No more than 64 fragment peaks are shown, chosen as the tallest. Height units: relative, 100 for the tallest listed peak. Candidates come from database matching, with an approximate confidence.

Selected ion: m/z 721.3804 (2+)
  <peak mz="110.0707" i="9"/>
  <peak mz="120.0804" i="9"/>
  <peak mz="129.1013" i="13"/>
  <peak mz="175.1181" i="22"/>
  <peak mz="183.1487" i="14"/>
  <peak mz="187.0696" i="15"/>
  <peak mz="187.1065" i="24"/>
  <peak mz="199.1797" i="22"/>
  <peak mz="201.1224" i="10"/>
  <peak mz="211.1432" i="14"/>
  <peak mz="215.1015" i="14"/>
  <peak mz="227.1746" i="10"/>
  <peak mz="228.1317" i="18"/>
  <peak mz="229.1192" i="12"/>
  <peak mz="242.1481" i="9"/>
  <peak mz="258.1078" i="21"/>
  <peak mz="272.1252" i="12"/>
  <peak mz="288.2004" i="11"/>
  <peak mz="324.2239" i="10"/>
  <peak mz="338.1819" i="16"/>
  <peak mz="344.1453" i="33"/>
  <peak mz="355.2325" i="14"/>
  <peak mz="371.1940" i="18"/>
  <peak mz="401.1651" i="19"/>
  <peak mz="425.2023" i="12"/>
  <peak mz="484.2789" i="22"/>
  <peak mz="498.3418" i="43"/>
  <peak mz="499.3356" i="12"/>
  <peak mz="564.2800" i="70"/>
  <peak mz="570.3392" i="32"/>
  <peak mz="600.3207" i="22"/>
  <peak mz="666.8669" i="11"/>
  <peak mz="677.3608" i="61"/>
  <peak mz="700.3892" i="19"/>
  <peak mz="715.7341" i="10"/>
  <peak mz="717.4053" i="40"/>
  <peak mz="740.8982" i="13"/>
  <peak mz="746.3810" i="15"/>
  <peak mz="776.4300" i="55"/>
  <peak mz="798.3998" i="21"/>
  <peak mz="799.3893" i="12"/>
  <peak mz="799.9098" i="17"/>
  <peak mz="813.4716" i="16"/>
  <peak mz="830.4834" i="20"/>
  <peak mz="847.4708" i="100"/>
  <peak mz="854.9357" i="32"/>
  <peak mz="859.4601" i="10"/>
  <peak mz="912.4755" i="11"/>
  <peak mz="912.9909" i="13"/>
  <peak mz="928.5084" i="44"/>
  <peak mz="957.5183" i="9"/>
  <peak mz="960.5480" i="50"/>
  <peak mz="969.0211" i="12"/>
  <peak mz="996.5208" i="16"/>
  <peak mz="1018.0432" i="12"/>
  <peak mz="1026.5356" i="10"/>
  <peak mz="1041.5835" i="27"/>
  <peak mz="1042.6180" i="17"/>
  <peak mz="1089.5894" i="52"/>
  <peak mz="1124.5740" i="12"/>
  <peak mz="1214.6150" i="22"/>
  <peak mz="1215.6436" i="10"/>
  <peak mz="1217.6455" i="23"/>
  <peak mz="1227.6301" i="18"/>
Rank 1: DVGEIDLSDPILR
ID confidence: 0.99
Other contenders: -
Error: +0.2 ppm
Intensity explained: 18%
Backbone bonds with an ion: 9 of 12
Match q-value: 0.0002
Order not fixed by the main ion series: D1-V2, S8-D9, P10-I11
Peaks accounted for:
y1: 175.1181
a2: 187.1065
b2: 215.1015
b3: 272.1252
y2: 288.2004
b4: 401.1651
y4: 498.3418
y6: 700.3892
y7: 813.4716
y8: 928.5084
y9: 1041.5835

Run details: Sample details: organism: Saccharomyces cerevisiae. Proteolysis: trypsin. The peptide ions were fragmented by HCD.